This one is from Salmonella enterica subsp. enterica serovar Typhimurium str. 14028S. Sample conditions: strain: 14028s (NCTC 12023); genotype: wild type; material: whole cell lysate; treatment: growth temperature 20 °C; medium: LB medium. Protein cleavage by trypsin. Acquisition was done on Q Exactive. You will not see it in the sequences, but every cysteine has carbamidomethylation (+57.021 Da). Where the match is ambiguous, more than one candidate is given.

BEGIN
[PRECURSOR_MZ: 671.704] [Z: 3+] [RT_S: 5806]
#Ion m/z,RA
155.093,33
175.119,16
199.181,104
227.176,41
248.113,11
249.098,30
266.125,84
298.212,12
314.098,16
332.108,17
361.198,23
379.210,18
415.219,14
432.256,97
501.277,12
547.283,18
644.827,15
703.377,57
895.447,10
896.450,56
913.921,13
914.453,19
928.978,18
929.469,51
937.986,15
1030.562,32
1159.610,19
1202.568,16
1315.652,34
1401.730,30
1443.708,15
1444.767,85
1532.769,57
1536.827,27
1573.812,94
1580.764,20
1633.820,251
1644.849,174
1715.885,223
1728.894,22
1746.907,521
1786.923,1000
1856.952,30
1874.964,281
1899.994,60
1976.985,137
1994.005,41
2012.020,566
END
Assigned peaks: [(175.119, "y1 +R"), (1444.767, "y12"), (1573.812, "y13 +E"), (1644.849, "y14 +A"), (1715.885, "y15 +A"), (1786.923, "y16 +A"), (1899.994, "y17 +I"), (227.176, "b2 +LI"), (298.212, "b3 +A"), (929.469, "b9"), (1536.827, "b14-H2O"), (199.181, "a2")]
What it could be:
  LIAAAESCIRELNLNAVR, fairly confident, 90%
Mods: only the fixed ones
Bonds covered: 8 of 17
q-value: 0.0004
Observed mass: 2012.090 Da